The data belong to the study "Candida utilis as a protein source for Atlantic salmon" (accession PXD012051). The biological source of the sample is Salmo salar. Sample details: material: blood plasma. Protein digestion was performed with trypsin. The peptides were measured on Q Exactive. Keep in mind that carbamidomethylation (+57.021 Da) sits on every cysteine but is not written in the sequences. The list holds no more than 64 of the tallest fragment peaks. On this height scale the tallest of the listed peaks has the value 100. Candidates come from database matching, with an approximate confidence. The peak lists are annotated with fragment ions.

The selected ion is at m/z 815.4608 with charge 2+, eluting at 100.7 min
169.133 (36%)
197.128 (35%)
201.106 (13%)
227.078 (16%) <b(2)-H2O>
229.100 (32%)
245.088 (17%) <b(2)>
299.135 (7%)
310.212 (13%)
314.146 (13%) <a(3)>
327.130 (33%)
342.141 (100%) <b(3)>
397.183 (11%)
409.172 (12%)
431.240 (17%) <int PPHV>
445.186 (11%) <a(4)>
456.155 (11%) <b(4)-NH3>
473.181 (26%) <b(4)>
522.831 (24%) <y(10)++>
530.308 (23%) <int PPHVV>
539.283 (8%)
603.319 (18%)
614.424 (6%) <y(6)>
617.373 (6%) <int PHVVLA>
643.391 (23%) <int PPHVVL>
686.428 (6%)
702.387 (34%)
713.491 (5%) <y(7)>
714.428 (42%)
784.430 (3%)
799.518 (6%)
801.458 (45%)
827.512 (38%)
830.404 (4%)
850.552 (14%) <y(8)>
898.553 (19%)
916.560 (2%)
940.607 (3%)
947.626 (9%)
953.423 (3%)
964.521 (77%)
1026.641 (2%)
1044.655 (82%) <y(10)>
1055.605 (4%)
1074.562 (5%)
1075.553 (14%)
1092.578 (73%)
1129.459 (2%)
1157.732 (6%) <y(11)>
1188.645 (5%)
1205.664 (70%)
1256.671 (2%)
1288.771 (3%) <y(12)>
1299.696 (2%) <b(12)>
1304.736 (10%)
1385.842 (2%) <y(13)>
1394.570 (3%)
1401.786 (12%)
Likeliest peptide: [Carbamyl]-SNPMLPPHVVLAIAK, 0.90
Elemental formula: C74H124N20O19S
Calculated mass: 1628.9072 Da
Share of listed intensity explained: 36%
Order not fixed by the main ion series: S1-N2, V10-A12, I13-K15